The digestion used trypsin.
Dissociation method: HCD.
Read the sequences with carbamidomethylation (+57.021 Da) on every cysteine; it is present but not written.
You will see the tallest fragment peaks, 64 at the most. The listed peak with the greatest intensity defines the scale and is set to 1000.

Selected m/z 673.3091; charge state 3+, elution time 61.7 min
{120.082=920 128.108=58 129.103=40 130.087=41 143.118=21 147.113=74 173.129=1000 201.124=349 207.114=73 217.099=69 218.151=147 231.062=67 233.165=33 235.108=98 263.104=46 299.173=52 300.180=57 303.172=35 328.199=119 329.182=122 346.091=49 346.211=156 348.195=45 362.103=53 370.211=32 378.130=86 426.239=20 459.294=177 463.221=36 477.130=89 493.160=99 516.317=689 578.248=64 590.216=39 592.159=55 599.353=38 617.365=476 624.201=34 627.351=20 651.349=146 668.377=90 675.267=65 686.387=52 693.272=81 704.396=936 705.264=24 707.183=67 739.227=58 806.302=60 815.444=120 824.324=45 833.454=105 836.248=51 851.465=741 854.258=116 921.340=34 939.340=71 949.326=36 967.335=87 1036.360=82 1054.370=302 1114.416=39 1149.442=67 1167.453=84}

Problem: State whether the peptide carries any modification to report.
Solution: No, there is none to report.

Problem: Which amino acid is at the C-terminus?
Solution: Lysine (K)

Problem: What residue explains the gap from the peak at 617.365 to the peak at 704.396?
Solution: The gap equals 87.031 and corresponds to serine (S), which has a residue mass of 87.032.

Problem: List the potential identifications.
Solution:
1. SIFDDDMDDIFSTGIQAK (confidence 99%)

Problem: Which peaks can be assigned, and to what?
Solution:
173.129  a2+
704.396  y7+
120.082  imm F
851.465  y8+
516.317  y5+
617.365  y6+
201.124  b2+
1054.370  b9+
459.294  y4+
346.211  y3+
218.151  y2+
329.182  y3-NH3+
328.199  y3-H2O+
833.454  y8-H2O+
493.160  FDDD internal
235.108  FS internal
477.130  DDDM internal
378.130  FDD internal
1167.453  b10+
1036.360  b9-H2O+
693.272  b6+
147.113  y1+
207.114  FS-CO internal
939.340  b8+
217.099  FS-H2O internal
1149.442  b10-H2O+
231.062  DD internal
675.267  b6-H2O+
578.248  b5+
806.302  b7-H2O+
300.180  y6-H2O++
362.103  DDM internal
686.387  y7-H2O+
299.173  GIQ internal
346.091  DDD internal
263.104  FD internal
348.195  b3+
824.324  b7+
130.087  y1-NH3+
129.103  y1-H2O+
599.353  y6-H2O+
463.221  b4+
921.340  b8-H2O+
370.211  GIQA internal
426.239  y8++

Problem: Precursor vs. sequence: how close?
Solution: The calculated m/z is 673.3068, so the error is +3.4 ppm.

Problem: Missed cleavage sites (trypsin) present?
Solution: None were missed.

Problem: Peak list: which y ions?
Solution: y1, y2, y3, y4, y5, y6, y7 and y8.

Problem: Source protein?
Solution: WASH complex subunit 2C (WASHC2C, Q9Y4E1), residues 1289 to 1306.